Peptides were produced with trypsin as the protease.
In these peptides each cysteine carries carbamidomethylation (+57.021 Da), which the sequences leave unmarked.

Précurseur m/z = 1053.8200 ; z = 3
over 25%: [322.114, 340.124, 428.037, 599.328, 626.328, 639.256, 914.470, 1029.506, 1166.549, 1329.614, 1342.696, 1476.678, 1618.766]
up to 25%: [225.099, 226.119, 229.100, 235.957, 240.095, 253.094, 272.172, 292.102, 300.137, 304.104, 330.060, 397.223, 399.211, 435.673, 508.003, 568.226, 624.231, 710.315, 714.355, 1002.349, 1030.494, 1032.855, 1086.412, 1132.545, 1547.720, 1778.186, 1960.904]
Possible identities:
1. DSHPMAVMCGITGALAAFYHDSLDVNNPR: 0.99
Chemical formula: C135H207N39O43S3
Calculated mass: 3158.4372 Da
Backbone bonds with an ion: 14 of 28
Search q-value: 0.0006
Residues the ladder does not order: D1-H3, P4-M5, V7-G10, I11-L15, S22-L23, V25-N27, P28-R29
Explained peaks:
- internal SH, 225.099
- internal PM, 229.100
- internal HD, 253.094
- y2, 272.172
- internal PMA, 300.137
- b3-H2O, 322.114
- b3, 340.124
- b5, 568.226
- y5, 599.328
- b6, 639.256
- y6, 714.355
- y8, 914.470
- y9, 1029.506
- b10, 1086.412
- y10, 1166.549
- y11, 1329.614
- y12, 1476.678
- y13, 1547.720
- y14, 1618.766